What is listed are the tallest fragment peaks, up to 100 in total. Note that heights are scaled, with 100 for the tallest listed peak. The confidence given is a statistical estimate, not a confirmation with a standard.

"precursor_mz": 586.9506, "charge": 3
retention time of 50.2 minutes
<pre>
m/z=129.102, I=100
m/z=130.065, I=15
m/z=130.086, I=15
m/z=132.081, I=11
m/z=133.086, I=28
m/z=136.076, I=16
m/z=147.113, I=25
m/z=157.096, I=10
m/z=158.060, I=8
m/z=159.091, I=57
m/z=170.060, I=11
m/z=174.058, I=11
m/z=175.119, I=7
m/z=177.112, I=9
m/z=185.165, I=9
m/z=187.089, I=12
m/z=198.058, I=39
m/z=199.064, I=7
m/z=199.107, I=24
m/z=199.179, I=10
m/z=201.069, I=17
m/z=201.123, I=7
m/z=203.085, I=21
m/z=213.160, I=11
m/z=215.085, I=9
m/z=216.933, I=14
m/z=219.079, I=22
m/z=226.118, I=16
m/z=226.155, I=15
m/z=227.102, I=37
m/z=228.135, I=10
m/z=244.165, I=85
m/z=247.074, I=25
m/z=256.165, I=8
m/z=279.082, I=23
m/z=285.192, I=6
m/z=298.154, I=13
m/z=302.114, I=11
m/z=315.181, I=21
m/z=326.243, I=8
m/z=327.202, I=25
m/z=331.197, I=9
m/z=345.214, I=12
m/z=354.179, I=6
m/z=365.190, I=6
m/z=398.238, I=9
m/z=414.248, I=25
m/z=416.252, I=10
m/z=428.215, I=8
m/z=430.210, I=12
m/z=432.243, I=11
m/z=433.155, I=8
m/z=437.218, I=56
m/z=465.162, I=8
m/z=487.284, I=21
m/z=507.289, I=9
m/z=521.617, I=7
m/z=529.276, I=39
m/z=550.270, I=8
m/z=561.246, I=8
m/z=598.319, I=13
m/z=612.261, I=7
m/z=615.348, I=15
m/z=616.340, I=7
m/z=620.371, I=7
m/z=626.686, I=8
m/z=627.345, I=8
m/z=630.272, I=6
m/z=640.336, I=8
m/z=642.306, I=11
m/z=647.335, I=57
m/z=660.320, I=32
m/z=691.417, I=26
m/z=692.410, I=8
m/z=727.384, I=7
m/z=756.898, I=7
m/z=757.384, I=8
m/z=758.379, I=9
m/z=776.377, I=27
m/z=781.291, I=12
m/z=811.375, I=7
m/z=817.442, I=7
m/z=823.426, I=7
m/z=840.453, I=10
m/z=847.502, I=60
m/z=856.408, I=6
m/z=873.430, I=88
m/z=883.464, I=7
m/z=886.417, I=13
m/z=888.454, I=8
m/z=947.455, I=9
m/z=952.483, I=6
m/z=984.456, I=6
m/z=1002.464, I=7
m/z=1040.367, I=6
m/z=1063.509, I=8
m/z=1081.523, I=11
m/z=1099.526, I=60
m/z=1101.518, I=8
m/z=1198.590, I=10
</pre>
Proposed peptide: MDWKVPEPESQTSPK, 99%
Mods: none
Molecular formula: C77H119N19O26S
Error: +0.3 ppm
Intensity explained: 56%
Backbone bonds with an ion: 12 of 14
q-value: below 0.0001
Source protein: PAN2-PAN3 deadenylation complex catalytic subunit Pan2 (Pan2, Q8BGF7)
Organism: Mus musculus
Neutral mass: 1757.830 Da
Residues the ladder does not order: M1-D2, S10-Q11
Ion assignments:
129.102  y1-H2O
130.086  y1-NH3
147.113  y1
157.096  y3-H2O^2
159.091  imm W
199.107  internal PE-CO
219.079  a2
226.155  y2-H2O
227.102  internal PE
244.165  y2
247.074  b2
302.114  internal DW
315.181  internal WK
331.197  y3
414.248  internal WKV
428.215  y8-H2O^2
430.210  internal DWK
432.243  y4
433.155  b3
437.218  y8^2
529.276  internal DWKV
550.270  y10^2
561.246  b4
630.272  internal PESQTS
642.306  b5-H2O
647.335  y6
660.320  b5
756.898  y13^2
776.377  y7
856.408  y8-NH3
873.430  y8
886.417  b7
984.456  y9-H2O
1002.464  y9
1081.523  y10-H2O
1099.526  y10
1198.590  y11

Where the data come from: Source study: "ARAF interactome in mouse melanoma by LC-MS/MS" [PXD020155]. The material is from Mus musculus. Sample details: strain: NRAS-mutated mouse melanoma cells; material: cultured melanoma cells; medium: HAM F-12 with 10% fetal bovine serum; extract: anti-ARAF immunoprecipitation, on-bead tryptic digest. Enzymatic digestion was performed using trypsin. Recorded with HCD fragmentation (instrument: Q Exactive HF-X).